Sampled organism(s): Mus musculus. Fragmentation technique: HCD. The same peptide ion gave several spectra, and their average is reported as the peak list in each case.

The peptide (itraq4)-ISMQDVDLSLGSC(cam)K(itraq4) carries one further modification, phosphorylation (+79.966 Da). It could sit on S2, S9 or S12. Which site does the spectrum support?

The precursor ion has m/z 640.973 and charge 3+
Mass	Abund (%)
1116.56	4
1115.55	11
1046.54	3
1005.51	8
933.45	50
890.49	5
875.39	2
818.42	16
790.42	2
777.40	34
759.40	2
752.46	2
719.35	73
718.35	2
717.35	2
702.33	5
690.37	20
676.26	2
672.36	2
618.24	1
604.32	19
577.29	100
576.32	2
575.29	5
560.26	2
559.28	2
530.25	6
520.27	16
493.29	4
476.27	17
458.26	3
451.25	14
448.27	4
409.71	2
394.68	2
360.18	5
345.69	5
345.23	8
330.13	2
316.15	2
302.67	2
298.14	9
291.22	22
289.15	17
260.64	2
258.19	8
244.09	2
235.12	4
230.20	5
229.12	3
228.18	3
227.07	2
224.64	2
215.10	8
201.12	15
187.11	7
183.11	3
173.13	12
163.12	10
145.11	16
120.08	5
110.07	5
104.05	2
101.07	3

The peptide is (itraq4)-ISMQDVDLSLGS(ph)C(cam)K(itraq4), with the modification on S12. y5^2+ at 394.68 and y3 at 618.24: consistent with S12, not with S9. There is a fit between b4 at 604.32, b5 at 719.35 and b7 at 933.45 and S12, and none between b4 at 604.32, b5 at 719.35 and b7 at 933.45 and S2.

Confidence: 99%
Explained peaks: y1 = 291.22, y2 = 451.25, y3 = 618.24, y5^2+ = 394.68, b1 = 258.19, b2 = 345.23, b3 = 476.27, b4 = 604.32, b5 = 719.35, b6 = 818.42, b7 = 933.45, b8 = 1046.54, y3-H3PO4 = 520.27, y3-H3PO4^2+ = 260.64, y4-H3PO4 = 577.29, y4-H3PO4^2+ = 289.15, y5-H3PO4 = 690.37, y5-H3PO4^2+ = 345.69, y6-H3PO4 = 777.40, y7-H3PO4 = 890.49, y8-H3PO4 = 1005.51, b3-H2O = 458.26, b5-NH3 = 702.33, b9-H2O = 1115.55, a1 = 230.20, a3 = 448.27, a4 = 576.32, a6 = 790.42, int(LS-CO) = 173.13, int(LS-H2O) = 183.11, int(DV-CO) = 187.11, int(LS) = 201.12, int(DV) = 215.10, int(DL) = 229.12, int(QD) = 244.09, int(DLS-H2O) = 298.14, int(DLS) = 316.15, int(DVD) = 330.13, immonium Q = 101.07, immonium M = 104.05, whole tag = 145.11, b9-H2O 13C = 1116.56